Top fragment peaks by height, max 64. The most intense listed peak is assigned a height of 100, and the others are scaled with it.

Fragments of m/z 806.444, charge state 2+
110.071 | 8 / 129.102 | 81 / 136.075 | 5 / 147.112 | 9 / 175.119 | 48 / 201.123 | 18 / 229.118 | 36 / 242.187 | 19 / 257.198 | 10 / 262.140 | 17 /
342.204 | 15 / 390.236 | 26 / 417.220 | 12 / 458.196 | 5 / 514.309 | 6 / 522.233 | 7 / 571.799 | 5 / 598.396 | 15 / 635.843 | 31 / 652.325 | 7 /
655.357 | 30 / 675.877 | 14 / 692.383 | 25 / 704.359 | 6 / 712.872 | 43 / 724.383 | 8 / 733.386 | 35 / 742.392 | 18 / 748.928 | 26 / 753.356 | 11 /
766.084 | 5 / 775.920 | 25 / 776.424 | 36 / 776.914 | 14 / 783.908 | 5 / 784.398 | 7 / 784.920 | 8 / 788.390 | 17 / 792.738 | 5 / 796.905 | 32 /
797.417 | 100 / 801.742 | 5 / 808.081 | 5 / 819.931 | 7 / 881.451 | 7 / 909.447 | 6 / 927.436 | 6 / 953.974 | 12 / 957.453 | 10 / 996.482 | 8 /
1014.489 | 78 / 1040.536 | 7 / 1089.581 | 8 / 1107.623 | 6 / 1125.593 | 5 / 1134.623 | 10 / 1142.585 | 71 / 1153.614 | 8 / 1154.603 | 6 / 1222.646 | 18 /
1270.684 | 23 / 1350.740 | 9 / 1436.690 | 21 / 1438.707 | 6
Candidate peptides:
1. DLLKKGGFTFDKDK: very high, 99%
PTMs: none | Molecular formula: C74H118N18O22 | Theoretical neutral mass: 1610.8668 Da | Explained intensity: 52% | Bonds covered: 11 of 13 | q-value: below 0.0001 | Protein match: Carboxyl-terminal protease (Amuc_1631, B2UM07) | Order not shown by the fragments: G7-T9
Annotation: 129.102 (y1-H2O), 1014.489 (y9), 1142.585 (y10), 229.118 (b2), 733.386 (b13^2), 635.843 (y11^2), 390.236 (y3), 748.928 (y13^2), 692.383 (y12^2), 1270.684 (y11), 242.187 (int(LK)), 201.123 (a2), 1222.646 (b11), 262.140 (y2), 598.396 (b5), 342.204 (b3), 675.877 (b12^2), 257.198 (int(KK)), 957.453 (y8), 1350.740 (b12), 147.112 (y1), 724.383 (b13-H2O^2), 996.482 (y9-H2O), 652.325 (y5), 1107.623 (b10), 571.799 (y10^2)

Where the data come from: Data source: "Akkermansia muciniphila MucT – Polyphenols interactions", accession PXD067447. The sample was sourced from Akkermansia muciniphila ATCC BAA-835. Experimental condition: strain: MucT (ATCC BAA-835); material: cells; medium: basal medium; treatment: vehicle control; time: 21 h. Cleaved with trypsin. Acquired on Orbitrap Exploris 480 with HCD.